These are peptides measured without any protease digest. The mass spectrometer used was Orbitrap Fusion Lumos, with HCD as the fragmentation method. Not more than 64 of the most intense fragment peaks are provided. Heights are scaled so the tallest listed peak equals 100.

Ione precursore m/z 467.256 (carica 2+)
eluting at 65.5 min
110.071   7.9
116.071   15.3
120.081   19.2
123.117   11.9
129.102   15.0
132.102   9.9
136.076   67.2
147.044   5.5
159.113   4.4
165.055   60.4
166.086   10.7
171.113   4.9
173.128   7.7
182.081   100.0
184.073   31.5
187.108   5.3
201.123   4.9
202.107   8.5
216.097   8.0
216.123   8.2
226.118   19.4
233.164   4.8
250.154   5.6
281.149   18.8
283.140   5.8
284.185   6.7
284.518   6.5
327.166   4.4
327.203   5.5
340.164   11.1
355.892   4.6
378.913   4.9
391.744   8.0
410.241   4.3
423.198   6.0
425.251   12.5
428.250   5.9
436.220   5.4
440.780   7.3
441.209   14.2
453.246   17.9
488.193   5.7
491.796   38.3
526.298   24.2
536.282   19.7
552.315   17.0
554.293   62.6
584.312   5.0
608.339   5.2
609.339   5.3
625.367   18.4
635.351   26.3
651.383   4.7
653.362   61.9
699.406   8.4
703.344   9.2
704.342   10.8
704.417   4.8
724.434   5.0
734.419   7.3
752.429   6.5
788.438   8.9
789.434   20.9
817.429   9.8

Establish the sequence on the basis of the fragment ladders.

Precursor: m/z 467.256; charge: 2+; neutral mass: 932.497 Da.

Here is the b series, read from the N-terminus and starting from a proton (1.007):
b(n) 327.166: +326.159 = a gap that this step does not resolve
b(n) 441.209: +114.043 = tentatively N, or G + G
b(n) 554.293: +113.084 = L/I
b(n) 653.362: +99.069 = V
b(n) 752.429: +99.067 = V
What remains between the final b ion and the whole peptide (MH+, less water)? 163.07 = Y

From these steps alone: <326.159><114.043>LVVY. Leu and Ile weigh the same, so both are written L.

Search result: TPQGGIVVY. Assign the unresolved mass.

326.159 Da is TPQ, whose residues add up to 326.159.
114.043 Da is GG, whose residues add up to 114.043.
The peptide's calculated mass is 932.497 Da.

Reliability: 99%
Peak labels: {"136.08": "imm(Y)", "171.11": "a2", "182.08": "y1", "226.12": "internal PQ", "281.15": "y2", "283.14": "internal PQG", "327.17": "b3", "327.20": "internal GGIV", "340.16": "internal PQGG", "423.20": "b5-H2O", "441.21": "b5", "453.25": "internal PQGGI", "526.30": "a6", "536.28": "b6-H2O", "552.32": "internal PQGGIV", "554.29": "b6", "625.37": "a7", "635.35": "b7-H2O", "653.36": "b7", "724.43": "a8", "734.42": "b8-H2O", "752.43": "b8"}